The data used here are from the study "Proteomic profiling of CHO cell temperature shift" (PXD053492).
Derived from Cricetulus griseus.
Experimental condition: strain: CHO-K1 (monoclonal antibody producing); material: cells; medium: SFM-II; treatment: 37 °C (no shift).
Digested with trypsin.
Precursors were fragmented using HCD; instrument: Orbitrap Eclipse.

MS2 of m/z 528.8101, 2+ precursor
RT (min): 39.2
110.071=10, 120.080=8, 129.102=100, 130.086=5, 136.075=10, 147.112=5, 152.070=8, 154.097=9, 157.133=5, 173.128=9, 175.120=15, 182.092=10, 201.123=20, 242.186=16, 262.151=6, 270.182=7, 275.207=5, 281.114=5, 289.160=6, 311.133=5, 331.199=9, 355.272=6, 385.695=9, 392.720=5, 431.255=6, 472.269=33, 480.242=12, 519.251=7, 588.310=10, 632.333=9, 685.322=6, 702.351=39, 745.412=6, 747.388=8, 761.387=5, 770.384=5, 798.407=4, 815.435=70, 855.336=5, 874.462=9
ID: IKINGLENR
Conf.: almost certain
Modifications: none; Molecular formula: C45H81N15O14; Monoisotopic mass: 1055.6087 Da; Precursor mass error: -2.9 ppm; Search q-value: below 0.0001; Order not fixed by the main ion series: G5-E7
Peak labels:
110.071=10 = unassigned, 120.080=8 = unassigned, 129.102=100 = unassigned, 130.086=5 = unassigned, 136.075=10 = unassigned, 147.112=5 = unassigned, 152.070=8 = unassigned, 154.097=9 = unassigned, 157.133=5 = unassigned, 173.128=9 = unassigned, 175.120=15 = y1+, 182.092=10 = unassigned, 201.123=20 = unassigned, 242.186=16 = b2+, 262.151=6 = unassigned, 270.182=7 = unassigned, 275.207=5 = unassigned, 281.114=5 = unassigned, 289.160=6 = y2+, 311.133=5 = unassigned, 331.199=9 = unassigned, 355.272=6 = b3+, 385.695=9 = unassigned, 392.720=5 = unassigned, 431.255=6 = unassigned, 472.269=33 = y8++, 480.242=12 = unassigned, 519.251=7 = unassigned, 588.310=10 = y5+, 632.333=9 = unassigned, 685.322=6 = y6-NH3+, 702.351=39 = y6+, 745.412=6 = unassigned, 747.388=8 = unassigned, 761.387=5 = unassigned, 770.384=5 = unassigned, 798.407=4 = y7-NH3+, 815.435=70 = y7+, 855.336=5 = unassigned, 874.462=9 = unassigned